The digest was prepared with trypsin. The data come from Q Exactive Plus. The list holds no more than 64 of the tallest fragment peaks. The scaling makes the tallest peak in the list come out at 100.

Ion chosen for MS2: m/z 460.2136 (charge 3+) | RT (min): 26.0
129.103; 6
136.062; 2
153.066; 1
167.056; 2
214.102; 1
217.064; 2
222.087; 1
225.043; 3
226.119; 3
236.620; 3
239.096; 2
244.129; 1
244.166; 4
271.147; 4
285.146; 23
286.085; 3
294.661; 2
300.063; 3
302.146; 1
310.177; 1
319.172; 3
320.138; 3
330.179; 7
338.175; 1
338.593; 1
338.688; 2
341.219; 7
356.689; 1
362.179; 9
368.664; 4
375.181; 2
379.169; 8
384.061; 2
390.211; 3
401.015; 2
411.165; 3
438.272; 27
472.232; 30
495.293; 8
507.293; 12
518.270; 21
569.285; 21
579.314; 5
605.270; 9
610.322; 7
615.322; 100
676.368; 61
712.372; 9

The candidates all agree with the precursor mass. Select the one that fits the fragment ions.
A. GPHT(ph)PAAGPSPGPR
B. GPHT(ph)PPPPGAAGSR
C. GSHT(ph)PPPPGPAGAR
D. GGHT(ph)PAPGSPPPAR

B = GPHT(ph)PPPPGAAGSR. Number of matched b and y ions: 1 for A, 6 for B, 0 for C and 1 for D.

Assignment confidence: very strong, 99%
Annotation: y3 (319.172), y4 (390.211), y6 (518.270), y7 (615.322), y8 (712.372), y8++ (356.689), y3-NH3 (302.146), b4-H3PO4 (375.181), b5-H3PO4 (472.232), b5-H3PO4++ (236.620), b6-H3PO4 (569.285), b6-H3PO4++ (285.146), int. PGA (226.119)